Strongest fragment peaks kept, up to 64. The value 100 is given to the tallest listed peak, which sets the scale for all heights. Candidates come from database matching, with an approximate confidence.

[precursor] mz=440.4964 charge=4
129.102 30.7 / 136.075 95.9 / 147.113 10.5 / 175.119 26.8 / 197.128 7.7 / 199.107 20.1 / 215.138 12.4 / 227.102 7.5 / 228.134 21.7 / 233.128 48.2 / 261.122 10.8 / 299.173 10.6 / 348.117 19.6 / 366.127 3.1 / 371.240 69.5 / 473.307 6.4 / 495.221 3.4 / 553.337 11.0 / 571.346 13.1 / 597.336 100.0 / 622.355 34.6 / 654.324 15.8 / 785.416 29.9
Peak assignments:
175.119,y(1)
371.240,y(3)
597.336,y(5)
299.173,y(5)²⁺
571.346,b(5)
553.337,b(5)-H2O
197.128,internal PV
199.107,internal PE-CO
215.138,internal TL
227.102,internal PE
348.117,internal DSY-H2O
366.127,internal DSY
136.075,immonium Y
Candidate: KLVETLDSYIPEPVR
Reliability: 90%
PTMs: none; Mass error: +0.1 ppm; Intensity explained: 65%; Backbone bonds with an ion: 4 of 14; Source protein: Elongation factor Tu-A (tufA, Q88QP8); Location: 194-208; Order not fixed by the main ion series: K1-T5, L6-I10, P11-E12, P13-V14

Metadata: Biological source: Pseudomonas putida KT2440. Sample details: strain: PaW85 (KT2440 isogenic); material: whole cells; genotype: wild type; medium: M9 glucose + casamino acids; time: mid-log phase. The protein sample was treated with trypsin for digestion. The instrument used was LTQ Orbitrap XL.